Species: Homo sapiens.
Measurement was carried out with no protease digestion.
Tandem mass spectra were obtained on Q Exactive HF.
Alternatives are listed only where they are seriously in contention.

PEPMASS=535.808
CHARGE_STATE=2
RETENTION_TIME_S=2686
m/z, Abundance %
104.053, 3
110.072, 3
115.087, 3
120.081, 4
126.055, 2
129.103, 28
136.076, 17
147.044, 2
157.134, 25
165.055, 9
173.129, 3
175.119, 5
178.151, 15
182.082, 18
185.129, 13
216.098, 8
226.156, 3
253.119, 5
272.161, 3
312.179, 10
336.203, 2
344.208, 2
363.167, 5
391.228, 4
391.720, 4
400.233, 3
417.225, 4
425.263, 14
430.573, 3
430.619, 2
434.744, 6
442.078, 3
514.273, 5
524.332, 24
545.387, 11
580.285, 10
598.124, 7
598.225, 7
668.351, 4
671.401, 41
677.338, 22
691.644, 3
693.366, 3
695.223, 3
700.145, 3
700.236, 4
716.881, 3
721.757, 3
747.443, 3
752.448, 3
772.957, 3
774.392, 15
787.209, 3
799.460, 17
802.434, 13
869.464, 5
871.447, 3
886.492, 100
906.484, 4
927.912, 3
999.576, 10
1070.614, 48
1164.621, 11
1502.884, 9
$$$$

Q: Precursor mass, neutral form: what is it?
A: Neutral mass: 1069.601 Da; formula: (m/z − 1.00728) × 2.

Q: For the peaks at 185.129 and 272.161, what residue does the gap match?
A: Subtraction gives 87.032, which matches the residue mass of serine (S) (87.032).

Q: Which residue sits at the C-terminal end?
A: Arginine, written R.

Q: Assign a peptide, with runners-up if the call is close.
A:
* ALSQFVIHR, probability 99%

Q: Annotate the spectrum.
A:
ion	m/z
y7	886.492
p	1070.614
y5	671.401
a2	157.134
y4	524.332
y6	799.460
y3	425.263
b2	185.129
y8	999.576
y2	312.179
int SQ	216.098
y7-H2O++	434.744
y7-NH3	869.464
y1	175.119
int SQF	363.167
F immonium	120.081
y6-NH3++	391.720
H immonium	110.072
y6++	400.233
b3	272.161
y5++	336.203

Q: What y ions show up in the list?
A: y1, y2, y3, y4, y5, y6, y7 and y8.

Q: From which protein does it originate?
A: Probable phospholipid-transporting ATPase IIA (ATP9A, O75110), residues 841 to 849.

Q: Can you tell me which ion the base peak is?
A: The ion observed at m/z 886.492 is y7. It represents the last 7 residues (SQFVIHR), charge 1+.

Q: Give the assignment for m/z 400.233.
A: You are looking at y6++ at m/z 400.233, which corresponds to the last 6 residues (QFVIHR), charge 2+.